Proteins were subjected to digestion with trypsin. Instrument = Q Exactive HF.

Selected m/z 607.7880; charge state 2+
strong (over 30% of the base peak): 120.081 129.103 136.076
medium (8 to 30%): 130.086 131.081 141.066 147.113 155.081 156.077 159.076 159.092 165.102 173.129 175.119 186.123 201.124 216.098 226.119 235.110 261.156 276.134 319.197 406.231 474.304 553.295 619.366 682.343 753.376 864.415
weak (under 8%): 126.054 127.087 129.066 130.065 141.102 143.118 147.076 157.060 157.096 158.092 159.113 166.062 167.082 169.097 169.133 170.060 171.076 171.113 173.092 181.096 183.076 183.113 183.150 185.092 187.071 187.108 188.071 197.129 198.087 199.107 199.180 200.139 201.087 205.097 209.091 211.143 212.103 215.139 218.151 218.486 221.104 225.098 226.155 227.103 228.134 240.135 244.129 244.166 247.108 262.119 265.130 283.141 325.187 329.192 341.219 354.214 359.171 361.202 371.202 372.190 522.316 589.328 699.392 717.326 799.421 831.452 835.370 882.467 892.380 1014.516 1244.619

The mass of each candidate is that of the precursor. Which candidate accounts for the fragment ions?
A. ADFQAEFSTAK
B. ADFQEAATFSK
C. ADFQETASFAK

The answer is A. Matched b and y ions stand at 8 for A, 4 for B and 4 for C.

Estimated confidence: 0.99
Fragment matches: 147.113 y_1, 218.151 y_2, 319.197 y_3, 406.231 y_4, 553.295 y_5, 682.343 y_6, 753.376 y_7, 187.071 b_2, 129.103 y_1-18, 130.086 y_1-17, 200.139 y_2-18, 201.124 y_2-17, 864.415 y_8-17, 159.076 a_2, 120.081 immonium F